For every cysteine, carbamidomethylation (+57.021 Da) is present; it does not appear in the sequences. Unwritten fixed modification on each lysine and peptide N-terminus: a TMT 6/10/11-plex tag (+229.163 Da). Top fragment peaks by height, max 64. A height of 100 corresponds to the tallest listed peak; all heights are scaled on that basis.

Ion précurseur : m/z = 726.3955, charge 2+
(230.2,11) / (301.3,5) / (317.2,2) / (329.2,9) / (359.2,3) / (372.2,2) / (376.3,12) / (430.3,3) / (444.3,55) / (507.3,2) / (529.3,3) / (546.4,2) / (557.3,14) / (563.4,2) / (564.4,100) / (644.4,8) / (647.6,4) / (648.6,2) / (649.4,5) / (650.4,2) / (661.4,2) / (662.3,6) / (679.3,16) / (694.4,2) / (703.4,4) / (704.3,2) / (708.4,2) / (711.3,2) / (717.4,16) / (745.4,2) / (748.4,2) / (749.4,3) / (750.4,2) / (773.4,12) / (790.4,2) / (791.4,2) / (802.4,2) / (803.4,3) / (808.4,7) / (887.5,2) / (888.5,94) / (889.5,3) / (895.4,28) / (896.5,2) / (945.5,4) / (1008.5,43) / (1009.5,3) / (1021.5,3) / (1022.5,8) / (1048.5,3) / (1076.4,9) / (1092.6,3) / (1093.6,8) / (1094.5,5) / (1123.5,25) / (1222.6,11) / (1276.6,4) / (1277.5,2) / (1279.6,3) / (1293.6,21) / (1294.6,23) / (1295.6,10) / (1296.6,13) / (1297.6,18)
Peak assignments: {"y1": 376.3, "y2": 507.3, "y3": 564.4, "y4": 679.3, "y5": 808.4, "y6": 895.4, "y7": 1008.5, "y8": 1123.5, "b1": 329.2, "b2": 444.3, "b3": 557.3, "b4": 644.4, "b5": 773.4, "b6": 888.5, "b7": 945.5, "b8": 1076.4, "y1-17": 359.2, "y3-18": 546.4, "y4-17": 662.3, "y5-18": 790.4, "a1": 301.3, "a3": 529.3, "a8": 1048.5, "precursor-18(2+)": 717.4, "b6 13C": 889.5, "y6 13C": 896.5, "y7 13C": 1009.5}
Matches:
1. VDISEDGMK, 0.99
Formula: C56[13C]8H108N12[15N]2O21S | Error: +1.5 ppm | From protein: Replication factor C subunit 5 (RFC5, P40937) | Location: 195-203 | Protein's organism: Homo sapiens

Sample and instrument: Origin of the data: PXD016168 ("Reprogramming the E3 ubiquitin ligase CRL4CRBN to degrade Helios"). The material is from Homo sapiens. Sample conditions: run type: fraction series; strain: Jurkat; material: cells; health: T-cell acute lymphoblastic leukemia cell line; time: 4 hours; tmt channels: vehicle (DMSO) x3, ALV1 1 µM, ALV2 1 µM; fraction: 1. The protein sample was treated with trypsin for digestion. Precursors were fragmented using CID; instrument: Orbitrap Fusion Lumos. Low-resolution MS/MS; allow 0.5 m/z on fragment masses.